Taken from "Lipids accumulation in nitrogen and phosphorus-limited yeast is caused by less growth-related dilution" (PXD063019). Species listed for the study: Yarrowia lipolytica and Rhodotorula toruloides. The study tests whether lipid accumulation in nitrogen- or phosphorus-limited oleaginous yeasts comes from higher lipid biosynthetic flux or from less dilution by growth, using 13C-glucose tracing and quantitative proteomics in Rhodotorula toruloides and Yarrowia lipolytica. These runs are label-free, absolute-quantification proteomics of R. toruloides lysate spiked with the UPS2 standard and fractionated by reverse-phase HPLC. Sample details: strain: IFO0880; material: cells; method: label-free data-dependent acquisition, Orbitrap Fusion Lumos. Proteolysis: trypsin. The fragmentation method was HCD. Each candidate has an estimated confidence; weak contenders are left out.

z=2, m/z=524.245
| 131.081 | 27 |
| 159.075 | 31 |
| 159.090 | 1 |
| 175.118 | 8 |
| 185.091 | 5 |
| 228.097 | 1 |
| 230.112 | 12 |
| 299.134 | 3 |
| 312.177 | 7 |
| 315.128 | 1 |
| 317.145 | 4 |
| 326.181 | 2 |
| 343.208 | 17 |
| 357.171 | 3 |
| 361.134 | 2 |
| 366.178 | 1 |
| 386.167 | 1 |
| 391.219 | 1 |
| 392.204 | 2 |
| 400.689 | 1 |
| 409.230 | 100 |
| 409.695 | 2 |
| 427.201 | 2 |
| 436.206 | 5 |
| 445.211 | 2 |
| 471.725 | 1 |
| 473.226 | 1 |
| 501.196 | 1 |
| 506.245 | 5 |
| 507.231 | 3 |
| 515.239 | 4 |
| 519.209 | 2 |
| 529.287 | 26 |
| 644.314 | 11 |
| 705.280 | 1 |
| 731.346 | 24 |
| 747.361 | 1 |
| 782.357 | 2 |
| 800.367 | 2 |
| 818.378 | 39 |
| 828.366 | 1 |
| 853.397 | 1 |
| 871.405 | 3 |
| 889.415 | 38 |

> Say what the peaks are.
175.118 [y1 +R] | 343.208 [y3 +PA] | 529.287 [y4 +W] | 644.314 [y5 +D] | 731.346 [y6 +S] | 366.178 [y6 2+] | 818.378 [y7 +S] | 409.695 [y7 2+] | 889.415 [y8 +A] | 445.211 [y8 2+] | 159.075 [b2 +SA] | 230.112 [b3 +A] | 317.145 [b4 +S] | 519.209 [b6 +SD] | 705.280 [b7 +W] | 326.181 [y3-NH3] | 357.171 [y6-H2O 2+] | 800.367 [y7-H2O] | 400.689 [y7-H2O 2+] | 871.405 [y8-H2O] | 436.206 [y8-H2O 2+] | 471.725 [y9-H2O 2+] | 299.134 [b4-H2O] | 386.167 [b5-H2O] | 501.196 [b6-H2O] | 131.081 [a2] | 515.239 [precursor-H2O 2+] | 361.134 [internal-ASSD] | 159.090 [W immonium]

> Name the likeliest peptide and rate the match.
SAASSDWPAR - 99%

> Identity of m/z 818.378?
What appears at m/z 818.378 is y7, namely the last 7 residues (SSDWPAR), charge 1+.

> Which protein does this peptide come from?
BY PROTMAP: gi|342320334|gb|EGU12275.1| putative Nucleoporin [Rhodotorula glutinis ATCC 204091] (FGENESH: predicted gene_18.18, A0A0K3CVZ5, Rhodotorula toruloides), residues 1925 to 1934 (other genes whose proteins hold it: 3).